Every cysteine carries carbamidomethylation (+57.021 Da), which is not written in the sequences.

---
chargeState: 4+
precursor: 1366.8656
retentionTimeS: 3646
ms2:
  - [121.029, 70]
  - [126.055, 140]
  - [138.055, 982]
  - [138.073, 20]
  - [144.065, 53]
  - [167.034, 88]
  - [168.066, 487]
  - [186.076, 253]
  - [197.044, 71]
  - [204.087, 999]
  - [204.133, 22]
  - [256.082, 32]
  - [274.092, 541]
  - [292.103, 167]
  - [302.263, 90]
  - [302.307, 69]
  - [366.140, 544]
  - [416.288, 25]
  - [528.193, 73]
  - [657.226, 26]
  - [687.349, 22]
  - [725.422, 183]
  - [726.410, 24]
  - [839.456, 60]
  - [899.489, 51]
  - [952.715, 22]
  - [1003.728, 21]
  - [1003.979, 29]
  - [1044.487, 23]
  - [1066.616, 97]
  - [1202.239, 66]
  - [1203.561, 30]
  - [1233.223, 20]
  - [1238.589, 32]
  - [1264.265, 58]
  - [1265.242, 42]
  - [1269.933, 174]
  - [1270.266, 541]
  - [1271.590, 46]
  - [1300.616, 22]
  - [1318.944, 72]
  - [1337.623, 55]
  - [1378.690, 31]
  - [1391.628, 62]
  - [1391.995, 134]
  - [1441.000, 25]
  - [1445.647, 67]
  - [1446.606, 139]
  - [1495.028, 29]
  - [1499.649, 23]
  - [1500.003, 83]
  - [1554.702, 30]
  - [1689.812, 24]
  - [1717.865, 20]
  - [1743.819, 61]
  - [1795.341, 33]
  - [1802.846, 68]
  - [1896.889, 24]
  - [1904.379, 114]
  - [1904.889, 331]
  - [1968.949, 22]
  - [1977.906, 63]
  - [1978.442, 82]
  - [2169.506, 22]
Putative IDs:
1) WKDGSIVIHNLDYSDNGTFTCDVKNPPDIVGK with an N-glycan of about 1858 Da, composition not settled, taking the precursor as the M+2 isotope peak, 90%
Precursor neutral mass: 5463.433 Da
Identified fragments: 204.13 y2 +GK, 416.29 y4 +IV, 725.42 y7 +PPD, 839.46 y8 +N, 1066.62 y10 +VK, 687.35 b6, 899.49 b8 +VI, 1378.69 b12, 1743.82 b15 +YSD, 1896.89 b17-H2O, 138.06 HexNAc fragment, 144.07 HexNAc fragment, 168.07 HexNAc-2H2O, 186.08 HexNAc-H2O, 204.09 HexNAc, 366.14 HexHexNAc, 528.19 Hex2HexNAc, 952.72 Y1^4, 1202.24 Y0^3, 1269.93 Y1^3, 1337.62 Y2^3, 1391.63 Y3^3, 1445.65 Y4^3, 1802.85 Y0^2, 1904.38 Y1^2, 1270.27 Y1^3+i, 1904.89 Y1^2+i

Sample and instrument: The biological material was derived from Homo sapiens. Recorded for this sample: material: sural nerve. The enzyme used for digestion was trypsin. Which instrument and fragmentation? Q Exactive HF and HCD.